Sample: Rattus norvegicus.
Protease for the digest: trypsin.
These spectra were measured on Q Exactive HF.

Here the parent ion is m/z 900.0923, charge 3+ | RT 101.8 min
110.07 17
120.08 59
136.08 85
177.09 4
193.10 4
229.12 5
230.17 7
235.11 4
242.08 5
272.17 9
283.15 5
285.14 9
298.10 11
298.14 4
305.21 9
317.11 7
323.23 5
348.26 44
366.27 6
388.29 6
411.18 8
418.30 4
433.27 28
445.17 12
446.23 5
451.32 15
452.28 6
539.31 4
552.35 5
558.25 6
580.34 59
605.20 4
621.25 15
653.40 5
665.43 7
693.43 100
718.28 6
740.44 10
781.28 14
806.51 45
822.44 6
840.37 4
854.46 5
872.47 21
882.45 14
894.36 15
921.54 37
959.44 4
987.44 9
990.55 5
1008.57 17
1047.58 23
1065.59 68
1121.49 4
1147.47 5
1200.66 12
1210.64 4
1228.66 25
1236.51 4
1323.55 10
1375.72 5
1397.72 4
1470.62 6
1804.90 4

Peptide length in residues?
Number of residues: 20.

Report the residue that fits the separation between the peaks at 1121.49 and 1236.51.
Measured gap 115.02 versus residue mass 115.03: a match to aspartate (D).

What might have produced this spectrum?
1. (tmtpro)-QFLLDSGYFSDNILC(cam)HFC(cam)AS: 0.99

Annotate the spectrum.
110.07: H immonium
120.08: F immonium
136.08: Y immonium
177.09: y2
229.12: internal-LD
235.11: internal-FS
285.14: internal-HF
298.10: internal-C(cam)H
305.21: tag ion
317.11: internal-SDN
411.18: internal-LC(cam)H
433.27: b1
445.17: internal-C(cam)HF
552.35: a2
558.25: internal-LC(cam)HF
580.34: b2
605.20: internal-C(cam)HFC(cam)
621.25: y5
665.43: a3
693.43: b3
781.28: y6
806.51: b4
894.36: y7
921.54: b5
990.55: b6-H2O
1008.57: b6
1047.58: b7-H2O
1065.59: b7
1121.49: y9
1200.66: a8
1210.64: b8-H2O
1228.66: b8
1236.51: y10
1323.55: y11
1375.72: b9
1470.62: y12
1804.90: b13

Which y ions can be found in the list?
y2, y5, y6, y7, y9, y10, y11 and y12.

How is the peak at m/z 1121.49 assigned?
The ion y9 gives the peak at m/z 1121.49; it corresponds to the last 9 residues (NILCHFCAS), charge 1+.